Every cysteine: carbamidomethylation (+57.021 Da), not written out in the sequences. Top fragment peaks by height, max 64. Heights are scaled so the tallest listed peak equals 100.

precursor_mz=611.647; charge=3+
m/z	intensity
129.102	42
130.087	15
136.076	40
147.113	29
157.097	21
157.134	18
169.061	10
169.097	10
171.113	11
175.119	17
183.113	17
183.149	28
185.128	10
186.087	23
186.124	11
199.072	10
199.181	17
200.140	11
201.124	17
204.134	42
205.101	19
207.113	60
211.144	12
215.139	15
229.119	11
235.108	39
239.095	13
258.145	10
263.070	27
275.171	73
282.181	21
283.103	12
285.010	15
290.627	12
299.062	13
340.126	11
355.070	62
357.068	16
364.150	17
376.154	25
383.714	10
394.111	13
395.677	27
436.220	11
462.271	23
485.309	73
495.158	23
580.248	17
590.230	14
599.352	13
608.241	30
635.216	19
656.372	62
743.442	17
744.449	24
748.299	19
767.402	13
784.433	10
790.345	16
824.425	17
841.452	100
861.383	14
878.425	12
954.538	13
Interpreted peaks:
y1-H2O	129.102
y1-NH3	130.087
y1	147.113
y2-H2O	186.124
y2	204.134
a2	205.101
y3-NH3	258.145
y3	275.171
PIA internal	282.181
M[Oxidation]DI internal	376.154
MM[Oxidation]D internal	394.111
y5	485.309
b4	495.158
a5	580.248
b5-H2O	590.230
y6	599.352
b5	608.241
y7	656.372
y8-NH3	767.402
y8	784.433
b7-H2O	790.345
y9-NH3	824.425
y9	841.452
b8-H2O	861.383
y10	954.538
Candidate peptides: {"TMM[Oxidation]DILSALGQGNPIAGK": "moderate, 65%", "TM[Oxidation]MDILSALGQGNPIAGK": "very low, 35%"}
Taxon: Aliivibrio salmonicida
Measured neutral mass: 1831.919 Da

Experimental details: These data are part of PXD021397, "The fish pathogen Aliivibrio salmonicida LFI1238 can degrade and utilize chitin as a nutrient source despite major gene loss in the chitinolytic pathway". The sample comes from Aliivibrio salmonicida LFI1238. Proteins were cut into peptides with trypsin. Recorded with HCD fragmentation (instrument: Q Exactive).